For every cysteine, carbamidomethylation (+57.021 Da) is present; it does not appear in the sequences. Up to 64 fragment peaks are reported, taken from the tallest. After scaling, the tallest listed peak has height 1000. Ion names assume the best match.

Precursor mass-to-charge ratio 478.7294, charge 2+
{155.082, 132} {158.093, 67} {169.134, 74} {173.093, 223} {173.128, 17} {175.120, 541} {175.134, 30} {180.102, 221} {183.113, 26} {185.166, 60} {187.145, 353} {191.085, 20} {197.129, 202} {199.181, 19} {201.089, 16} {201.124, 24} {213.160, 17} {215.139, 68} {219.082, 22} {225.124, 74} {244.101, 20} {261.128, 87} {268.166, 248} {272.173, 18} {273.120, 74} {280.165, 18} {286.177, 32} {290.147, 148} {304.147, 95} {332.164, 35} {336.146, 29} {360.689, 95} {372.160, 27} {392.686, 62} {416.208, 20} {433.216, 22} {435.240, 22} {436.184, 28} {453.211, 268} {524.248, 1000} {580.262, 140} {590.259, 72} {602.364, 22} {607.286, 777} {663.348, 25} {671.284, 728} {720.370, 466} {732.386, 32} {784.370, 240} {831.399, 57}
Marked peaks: b2-H2O at 155.08, y1-NH3 at 158.09, b2 at 173.09, y1 at 175.12, TL-CO internal at 187.15, M[+15.9949]A-CO internal at 191.09, TL-H2O internal at 197.13, TL internal at 215.14, M[+15.9949]A internal at 219.08, LM[+15.9949] internal at 261.13, b3-H2O at 268.17, y2-NH3 at 273.12, b3 at 286.18, y2 at 290.15, y5-CH4SO^2 at 304.15, LM[+15.9949]A internal at 332.16, y5^2 at 336.15, y6-CH4SO^2 at 360.69, y6^2 at 392.69, b4 at 433.22, y3-NH3 at 436.18, y3 at 453.21, y4 at 524.25, y5-CH4SO at 607.29, y5 at 671.28, y6-CH4SO at 720.37, y6 at 784.37
Peptide call: ATLM[+15.9949]AYDR [99%]
Modified residues: oxidation on M4; Formula: C40H65N11O14S; Monoisotopic mass: 955.4433 Da; Explained intensity: 85%; Bonds covered: 6 of 7; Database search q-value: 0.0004

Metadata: Experimental condition: organism: Thalassiosira pseudonana; strain: CCMP1335; material: whole cells; treatment: cobalt added (no zinc); time: log phase; medium: EDTA-buffered trace metal seawater medium. Proteins were digested with trypsin. Acquisition was done on Q Exactive.